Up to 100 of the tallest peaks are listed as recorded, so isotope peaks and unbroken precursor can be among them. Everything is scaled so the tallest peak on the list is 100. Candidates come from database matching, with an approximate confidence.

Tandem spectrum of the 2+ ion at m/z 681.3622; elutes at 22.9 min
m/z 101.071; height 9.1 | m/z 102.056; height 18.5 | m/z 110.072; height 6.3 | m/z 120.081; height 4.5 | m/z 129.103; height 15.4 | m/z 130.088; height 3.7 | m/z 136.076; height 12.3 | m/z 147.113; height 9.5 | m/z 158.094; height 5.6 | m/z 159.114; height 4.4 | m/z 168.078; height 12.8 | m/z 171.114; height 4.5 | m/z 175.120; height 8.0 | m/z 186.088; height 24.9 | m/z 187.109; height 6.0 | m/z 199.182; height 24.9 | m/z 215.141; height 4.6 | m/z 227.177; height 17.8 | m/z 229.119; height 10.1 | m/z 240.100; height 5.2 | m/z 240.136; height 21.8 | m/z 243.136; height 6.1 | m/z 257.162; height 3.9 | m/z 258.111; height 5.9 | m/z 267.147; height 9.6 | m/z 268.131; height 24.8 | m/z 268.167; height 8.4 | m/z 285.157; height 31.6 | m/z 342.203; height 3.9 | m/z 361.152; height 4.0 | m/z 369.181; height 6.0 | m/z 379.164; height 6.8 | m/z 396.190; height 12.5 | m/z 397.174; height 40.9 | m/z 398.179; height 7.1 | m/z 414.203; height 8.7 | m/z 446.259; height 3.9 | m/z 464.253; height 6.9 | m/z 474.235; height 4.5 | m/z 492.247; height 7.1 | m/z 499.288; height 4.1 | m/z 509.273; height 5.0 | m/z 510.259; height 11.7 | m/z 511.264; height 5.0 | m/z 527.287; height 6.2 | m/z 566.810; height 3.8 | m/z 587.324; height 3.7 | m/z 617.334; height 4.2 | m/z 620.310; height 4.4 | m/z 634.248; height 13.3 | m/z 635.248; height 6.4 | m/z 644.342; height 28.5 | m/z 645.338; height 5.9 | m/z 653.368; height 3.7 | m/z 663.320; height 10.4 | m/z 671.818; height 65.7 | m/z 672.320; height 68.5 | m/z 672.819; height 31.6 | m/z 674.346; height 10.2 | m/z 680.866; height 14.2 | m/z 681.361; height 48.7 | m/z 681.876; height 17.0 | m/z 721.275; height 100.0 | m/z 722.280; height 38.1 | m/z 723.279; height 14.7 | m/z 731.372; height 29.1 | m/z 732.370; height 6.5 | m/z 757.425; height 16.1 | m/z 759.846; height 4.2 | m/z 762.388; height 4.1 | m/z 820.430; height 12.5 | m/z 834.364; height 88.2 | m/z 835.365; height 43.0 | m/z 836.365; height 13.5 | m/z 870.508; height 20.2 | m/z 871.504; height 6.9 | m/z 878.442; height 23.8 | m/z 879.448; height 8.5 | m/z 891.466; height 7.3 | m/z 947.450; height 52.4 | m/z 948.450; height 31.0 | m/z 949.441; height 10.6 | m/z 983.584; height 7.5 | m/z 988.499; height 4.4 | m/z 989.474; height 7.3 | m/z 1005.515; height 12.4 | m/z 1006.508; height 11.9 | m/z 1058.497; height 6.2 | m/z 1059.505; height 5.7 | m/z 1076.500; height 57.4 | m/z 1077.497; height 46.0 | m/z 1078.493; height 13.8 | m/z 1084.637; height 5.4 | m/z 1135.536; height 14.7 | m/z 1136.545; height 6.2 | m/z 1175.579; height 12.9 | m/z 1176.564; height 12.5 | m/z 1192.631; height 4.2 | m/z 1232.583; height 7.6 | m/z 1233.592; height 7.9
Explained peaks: 101.071 is immonium Q, 102.056 is immonium E, 120.081 is immonium F, 129.103 is y_1-18, 130.088 is y_1-17, 147.113 is y_1, 199.182 is a_2, 227.177 is b_2, 446.259 is y_4, 617.334 is y_6, 674.346 is y_7, 681.361 is prec^2+, 731.372 is y_8, 732.370 is y_8 13C, 878.442 is y_9, 879.448 is y_9 13C, 988.499 is y_10-18, 989.474 is y_10-17, 1135.536 is y_11, 1136.545 is y_11 13C
Peptide call: LLEQFGGGNGELK - high, 90%
Elemental formula: C60H96N16O20; Backbone bonds with an ion: 7 of 12; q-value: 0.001; Source protein: Catalase (DEACI_1296, A0A8S0VWA6); Protein positions: 25-37; Organism: Acididesulfobacillus acetoxydans; Observed mass: 1360.710 Da; Residues the ladder does not order: E3-Q4, G8-N9, G10-L12

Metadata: This one is from Acididesulfobacillus acetoxydans. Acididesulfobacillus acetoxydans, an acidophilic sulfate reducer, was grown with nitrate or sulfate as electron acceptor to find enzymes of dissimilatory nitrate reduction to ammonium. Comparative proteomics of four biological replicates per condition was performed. Sample conditions: strain: DSM 29876; material: cells; medium: anoxic basal medium with glycerol and yeast extract; time: mid-exponential phase; treatment: nitrate as electron acceptor (20 mM nitrate). The proteins were cleaved with trypsin. The instrument was Orbitrap Exploris 480, and the fragmentation method was HCD.